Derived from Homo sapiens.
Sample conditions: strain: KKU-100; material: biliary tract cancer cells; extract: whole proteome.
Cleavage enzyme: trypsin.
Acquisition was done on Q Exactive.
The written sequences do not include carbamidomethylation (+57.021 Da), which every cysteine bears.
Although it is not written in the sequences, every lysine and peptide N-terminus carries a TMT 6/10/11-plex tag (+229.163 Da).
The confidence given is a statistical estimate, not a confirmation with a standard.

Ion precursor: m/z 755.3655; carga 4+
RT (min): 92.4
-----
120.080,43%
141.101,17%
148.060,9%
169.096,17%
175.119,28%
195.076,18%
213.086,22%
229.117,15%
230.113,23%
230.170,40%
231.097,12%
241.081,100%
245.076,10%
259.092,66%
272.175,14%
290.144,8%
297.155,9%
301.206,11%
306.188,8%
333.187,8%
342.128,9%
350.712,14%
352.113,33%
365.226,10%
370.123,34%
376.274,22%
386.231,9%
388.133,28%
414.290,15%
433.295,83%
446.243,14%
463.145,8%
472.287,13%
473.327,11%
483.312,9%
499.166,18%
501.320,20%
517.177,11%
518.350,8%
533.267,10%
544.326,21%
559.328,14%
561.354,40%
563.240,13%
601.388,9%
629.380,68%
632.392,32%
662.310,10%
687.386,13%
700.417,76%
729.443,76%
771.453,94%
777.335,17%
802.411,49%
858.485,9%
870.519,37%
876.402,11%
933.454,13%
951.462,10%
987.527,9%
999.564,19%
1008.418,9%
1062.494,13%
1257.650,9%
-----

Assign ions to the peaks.
376.274 = y1; 433.295 = y2; 561.354 = y3; 632.392 = y4; 729.443 = y5; 365.226 = y5++; 858.485 = y6; 987.527 = y7; 301.206 = b1; 414.290 = b2; 501.320 = b3; 629.380 = b4; 700.417 = b5; 771.453 = b6; 870.519 = b7; 999.564 = b8; 1257.650 = b10; 544.326 = y3-NH3; 483.312 = b3-H2O; 473.327 = a3; 601.388 = a4; 141.101 = internal PA-CO; 169.096 = internal PA; 229.117 = internal VE; 231.097 = internal EE-CO; 241.081 = internal EE-H2O; 259.092 = internal EE; 297.155 = internal PAQ; 370.123 = internal EEE-H2O; 388.133 = internal EEE; 517.177 = internal EEEE; 230.170 = whole tag

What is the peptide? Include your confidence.
ALSQAAVEEEEEEEEEEEPAQGK
Conf.: firm, 99%

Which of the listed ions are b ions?
b1, b2, b3, b4, b5, b6, b7, b8 and b10.

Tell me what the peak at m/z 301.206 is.
The ion b1 gives the peak at m/z 301.206; it corresponds to the first residue (A), charge 1+.

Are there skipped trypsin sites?
Missed sites: 0.